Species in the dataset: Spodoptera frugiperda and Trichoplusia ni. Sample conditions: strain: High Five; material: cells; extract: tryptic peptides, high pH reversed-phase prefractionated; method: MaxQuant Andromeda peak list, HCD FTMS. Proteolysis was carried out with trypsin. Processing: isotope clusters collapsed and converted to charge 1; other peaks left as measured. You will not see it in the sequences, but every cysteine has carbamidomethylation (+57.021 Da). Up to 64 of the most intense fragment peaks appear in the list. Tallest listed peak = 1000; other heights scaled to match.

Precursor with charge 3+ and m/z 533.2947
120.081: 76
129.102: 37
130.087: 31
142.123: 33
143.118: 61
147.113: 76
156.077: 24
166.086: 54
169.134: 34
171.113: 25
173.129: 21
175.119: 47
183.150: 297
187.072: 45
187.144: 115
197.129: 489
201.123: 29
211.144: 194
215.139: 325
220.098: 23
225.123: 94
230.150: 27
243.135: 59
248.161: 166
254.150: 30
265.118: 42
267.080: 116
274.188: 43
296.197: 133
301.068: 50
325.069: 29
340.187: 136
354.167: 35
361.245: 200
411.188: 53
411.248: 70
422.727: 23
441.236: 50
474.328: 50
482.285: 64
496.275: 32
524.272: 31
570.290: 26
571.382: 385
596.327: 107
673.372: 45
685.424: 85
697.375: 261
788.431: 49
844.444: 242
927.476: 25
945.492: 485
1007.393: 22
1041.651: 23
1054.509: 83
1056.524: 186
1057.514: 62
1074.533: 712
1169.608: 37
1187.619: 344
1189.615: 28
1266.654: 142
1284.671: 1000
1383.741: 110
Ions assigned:
- y1 +R, 175.119
- y2 +V, 274.188
- y3 +H, 411.248
- y4 +A, 482.285
- y5 +N, 596.327
- y6 +T, 697.375
- y7 +F, 844.444
- y7++, 422.727
- y8 +T, 945.492
- y9 +E, 1074.533
- y11 +PL, 1284.671
- y12 +V, 1383.741
- b2 +LT, 215.139
- y6-H2O++, 340.187
- y8-H2O, 927.476
- y9-H2O, 1056.524
- y9-NH3, 1057.514
- y11-H2O, 1266.654
- b2-H2O, 197.129
- b3-H2O, 296.197
- a2, 187.144
- internal TV-CO, 173.129
- internal PL-CO, 183.150
- internal TV, 201.123
- internal PL, 211.144
- internal LE-H2O, 225.123
- internal LE, 243.135
- internal PLET, 441.236
- immonium F, 120.081
Top candidate: LTVPLETFTNAHVR 0.99
Chemical formula: C72H116N20O21
Monoisotopic mass: 1596.8624 Da
Error: -0.1 ppm
Share of listed intensity explained: 70%
Backbone bonds with an ion: 11 of 13
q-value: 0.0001
Neutral mass: 1596.862 Da